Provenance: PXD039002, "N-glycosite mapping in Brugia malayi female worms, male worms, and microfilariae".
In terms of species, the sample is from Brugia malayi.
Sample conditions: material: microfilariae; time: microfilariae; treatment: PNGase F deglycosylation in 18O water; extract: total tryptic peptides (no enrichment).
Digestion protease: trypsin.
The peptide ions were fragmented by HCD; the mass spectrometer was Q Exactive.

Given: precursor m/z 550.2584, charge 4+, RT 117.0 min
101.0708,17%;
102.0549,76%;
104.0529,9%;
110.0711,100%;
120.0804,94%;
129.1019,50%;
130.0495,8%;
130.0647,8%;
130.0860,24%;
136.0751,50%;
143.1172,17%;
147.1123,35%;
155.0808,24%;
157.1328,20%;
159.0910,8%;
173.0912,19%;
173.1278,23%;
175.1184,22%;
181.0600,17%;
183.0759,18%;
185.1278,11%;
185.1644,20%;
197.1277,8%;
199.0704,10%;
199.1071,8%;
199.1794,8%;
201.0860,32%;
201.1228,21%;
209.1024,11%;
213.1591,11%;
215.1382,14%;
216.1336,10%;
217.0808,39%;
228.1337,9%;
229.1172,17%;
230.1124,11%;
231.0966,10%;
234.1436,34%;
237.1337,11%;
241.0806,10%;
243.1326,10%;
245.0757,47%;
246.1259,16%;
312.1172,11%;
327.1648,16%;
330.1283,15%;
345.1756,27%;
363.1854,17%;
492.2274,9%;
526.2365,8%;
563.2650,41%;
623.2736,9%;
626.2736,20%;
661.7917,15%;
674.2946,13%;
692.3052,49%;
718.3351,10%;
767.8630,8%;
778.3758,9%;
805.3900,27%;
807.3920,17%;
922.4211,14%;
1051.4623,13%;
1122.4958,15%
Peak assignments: 101.0708 -> immonium Q; 102.0549 -> immonium E; 110.0711 -> immonium H; 129.1019 -> y1-H2O; 130.0860 -> y1-NH3; 147.1123 -> y1; 157.1328 -> internal AL-CO; 173.0912 -> y3-H2O^2; 183.0759 -> internal EA-H2O; 185.1278 -> internal AL; 201.0860 -> internal EA; 201.1228 -> internal LD-CO; 209.1024 -> internal HA; 215.1382 -> internal EL-CO; 216.1336 -> y2-H2O; 217.0808 -> a2; 229.1172 -> internal LD; 234.1436 -> y2; 243.1326 -> internal EL; 245.0757 -> b2; 312.1172 -> internal EAE-H2O; 330.1283 -> internal EAE; 345.1756 -> y3-H2O; 363.1854 -> y3; 492.2274 -> y4; 526.2365 -> b9^2; 563.2650 -> y5; 623.2736 -> b5; 626.2736 -> b11^2; 661.7917 -> b12^2; 674.2946 -> y6-H2O; 692.3052 -> y6; 805.3900 -> y7; 807.3920 -> b7; 922.4211 -> b8; 1051.4623 -> b9; 1122.4958 -> b10
Peptide: DELQHALDEAEAALEAEESK - 0.99
Chemical formula: C91H144N24O39
Theoretical neutral mass: 2197.0023 Da
Bonds covered: 15 of 19
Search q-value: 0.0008
Neutral mass: 2197.004 Da